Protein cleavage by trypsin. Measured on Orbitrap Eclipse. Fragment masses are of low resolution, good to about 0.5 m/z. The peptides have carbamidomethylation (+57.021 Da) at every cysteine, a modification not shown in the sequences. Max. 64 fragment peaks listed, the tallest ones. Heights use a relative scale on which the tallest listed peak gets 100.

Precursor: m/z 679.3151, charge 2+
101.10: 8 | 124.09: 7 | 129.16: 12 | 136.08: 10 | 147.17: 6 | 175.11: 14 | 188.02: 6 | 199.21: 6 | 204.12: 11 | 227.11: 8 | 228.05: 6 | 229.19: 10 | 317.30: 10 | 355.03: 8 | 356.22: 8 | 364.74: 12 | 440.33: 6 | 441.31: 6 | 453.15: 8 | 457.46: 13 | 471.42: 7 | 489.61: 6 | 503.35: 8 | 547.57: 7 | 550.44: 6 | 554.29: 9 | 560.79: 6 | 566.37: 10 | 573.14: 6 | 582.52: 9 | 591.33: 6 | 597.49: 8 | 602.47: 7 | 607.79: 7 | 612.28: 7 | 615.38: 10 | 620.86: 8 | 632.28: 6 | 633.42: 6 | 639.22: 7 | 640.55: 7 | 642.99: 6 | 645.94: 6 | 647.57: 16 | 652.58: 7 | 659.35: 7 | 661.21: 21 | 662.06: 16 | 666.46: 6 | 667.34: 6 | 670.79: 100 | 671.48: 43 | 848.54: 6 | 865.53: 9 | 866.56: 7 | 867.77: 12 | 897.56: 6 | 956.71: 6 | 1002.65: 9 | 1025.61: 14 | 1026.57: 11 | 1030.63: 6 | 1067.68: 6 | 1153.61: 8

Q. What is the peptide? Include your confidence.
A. GM(ox)QCAQYSVLGK
Reliability: 99%

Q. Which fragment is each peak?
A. 129.16 y1-H2O, 136.08 immonium Y, 147.17 y1, 204.12 y2, 317.30 y3, 503.35 y5, 666.46 y6, 670.79 precursor-H2O++, 848.54 y8-NH3, 865.53 y8, 1025.61 y9, 1026.57 y9 isotope, 1153.61 y10

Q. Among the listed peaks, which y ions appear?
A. y1, y2, y3, y5, y6, y8, y9 and y10.